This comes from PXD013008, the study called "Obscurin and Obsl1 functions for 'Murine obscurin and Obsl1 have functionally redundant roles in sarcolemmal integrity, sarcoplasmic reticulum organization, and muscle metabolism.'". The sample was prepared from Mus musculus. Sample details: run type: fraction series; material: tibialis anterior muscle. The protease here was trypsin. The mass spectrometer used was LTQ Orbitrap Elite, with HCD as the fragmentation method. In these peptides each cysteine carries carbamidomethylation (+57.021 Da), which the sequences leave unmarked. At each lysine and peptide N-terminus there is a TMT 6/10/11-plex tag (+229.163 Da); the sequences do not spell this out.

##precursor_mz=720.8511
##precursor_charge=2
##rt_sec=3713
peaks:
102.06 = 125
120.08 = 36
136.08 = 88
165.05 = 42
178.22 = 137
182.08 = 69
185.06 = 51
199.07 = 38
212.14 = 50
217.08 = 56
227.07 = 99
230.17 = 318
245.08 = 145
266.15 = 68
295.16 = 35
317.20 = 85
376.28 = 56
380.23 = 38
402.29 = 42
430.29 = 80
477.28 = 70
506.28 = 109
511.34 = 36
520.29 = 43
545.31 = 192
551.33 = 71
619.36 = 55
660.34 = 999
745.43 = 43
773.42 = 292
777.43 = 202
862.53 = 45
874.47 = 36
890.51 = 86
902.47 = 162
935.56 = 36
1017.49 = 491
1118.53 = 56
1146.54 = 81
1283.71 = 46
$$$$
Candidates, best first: {"SIDDLEDELY": "99%"}
Formula: C60[13C]4H98N11[15N]O25
Theoretical neutral mass: 1439.6871 Da
Mass error: +0.4 ppm
Explained intensity: 73%
Backbone bonds with an ion: 9 of 9
Protein match: Tropomyosin alpha-1 chain (Tpm1, P58771)
Protein's organism: Mus musculus
Cleavage: one end was not made by the enzyme
Annotation:
| m/z | ion |
|---|---|
| 102.06 | E immonium |
| 136.08 | Y immonium |
| 182.08 | y1 |
| 217.08 | int. ED-CO |
| 227.07 | int. ED-H2O |
| 230.17 | whole tag |
| 245.08 | int. ED |
| 295.16 | y2 |
| 317.20 | b1 |
| 402.29 | a2 |
| 430.29 | b2 |
| 545.31 | b3 |
| 660.34 | b4 |
| 745.43 | a5 |
| 773.42 | b5 |
| 874.47 | a6 |
| 902.47 | b6 |
| 1017.49 | b7 |
| 1118.53 | a8 |
| 1146.54 | b8 |